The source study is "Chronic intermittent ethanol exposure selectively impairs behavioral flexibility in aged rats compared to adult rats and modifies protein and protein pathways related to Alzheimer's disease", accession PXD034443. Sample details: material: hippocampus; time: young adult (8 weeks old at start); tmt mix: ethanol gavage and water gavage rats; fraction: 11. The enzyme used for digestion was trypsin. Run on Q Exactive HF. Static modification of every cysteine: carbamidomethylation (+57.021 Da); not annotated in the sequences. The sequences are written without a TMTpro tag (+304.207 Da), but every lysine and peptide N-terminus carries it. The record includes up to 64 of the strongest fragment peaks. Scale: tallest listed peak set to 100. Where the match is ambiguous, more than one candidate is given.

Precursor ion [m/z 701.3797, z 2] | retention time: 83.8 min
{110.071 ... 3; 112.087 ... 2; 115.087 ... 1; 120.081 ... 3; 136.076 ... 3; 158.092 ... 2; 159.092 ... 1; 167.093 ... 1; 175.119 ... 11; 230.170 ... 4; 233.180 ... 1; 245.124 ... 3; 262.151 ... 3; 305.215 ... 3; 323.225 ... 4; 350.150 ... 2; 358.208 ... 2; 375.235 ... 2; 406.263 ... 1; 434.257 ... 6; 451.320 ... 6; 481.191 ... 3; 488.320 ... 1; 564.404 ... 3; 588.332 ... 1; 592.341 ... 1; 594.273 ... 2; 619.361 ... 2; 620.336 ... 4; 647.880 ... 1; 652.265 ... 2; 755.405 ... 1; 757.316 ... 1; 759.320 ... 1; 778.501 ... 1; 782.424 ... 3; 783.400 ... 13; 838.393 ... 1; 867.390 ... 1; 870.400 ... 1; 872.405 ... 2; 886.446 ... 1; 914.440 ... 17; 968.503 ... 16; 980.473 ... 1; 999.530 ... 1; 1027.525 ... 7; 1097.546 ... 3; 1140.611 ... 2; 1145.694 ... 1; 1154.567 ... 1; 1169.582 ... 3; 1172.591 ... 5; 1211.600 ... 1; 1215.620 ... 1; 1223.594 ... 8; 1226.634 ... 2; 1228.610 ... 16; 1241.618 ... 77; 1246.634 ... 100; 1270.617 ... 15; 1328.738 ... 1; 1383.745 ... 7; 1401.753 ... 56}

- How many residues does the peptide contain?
  The peptide is 8 residues long.

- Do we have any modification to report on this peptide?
  Modifications to report: none.

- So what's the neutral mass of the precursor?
  Using (m/z − 1.00728) × 2, the mass is 1400.745 Da.

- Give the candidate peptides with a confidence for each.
  EWYMIISR
Estimated confidence: 0.99

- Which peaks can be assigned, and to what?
  112.087 is Imm-R-NH3; 136.076 is Imm-Y; 158.092 is y(1)-NH3; 159.092 is Imm-W; 175.119 is y(1); 245.124 is y(2)-NH3; 262.151 is y(2); 305.215 is whole tag; 358.208 is y(3)-NH3; 375.235 is y(3); 406.263 is a(1); 434.257 is b(1); 481.191 is WYM internal; 488.320 is y(4); 592.341 is a(2); 594.273 is WYMI internal; 619.361 is y(5); 620.336 is b(2); 755.405 is a(3); 782.424 is y(6); 783.400 is b(3); 886.446 is a(4); 914.440 is b(4); 968.503 is y(7); 999.530 is a(5); 1027.525 is b(5); 1140.611 is b(6); 1401.753 is precursor

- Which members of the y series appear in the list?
  y1, y2, y3, y4, y5, y6 and y7.

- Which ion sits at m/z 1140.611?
  The signal at m/z 1140.611 is annotated b(6): the first 6 residues (EWYMII), charge 1+.

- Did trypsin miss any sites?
  No.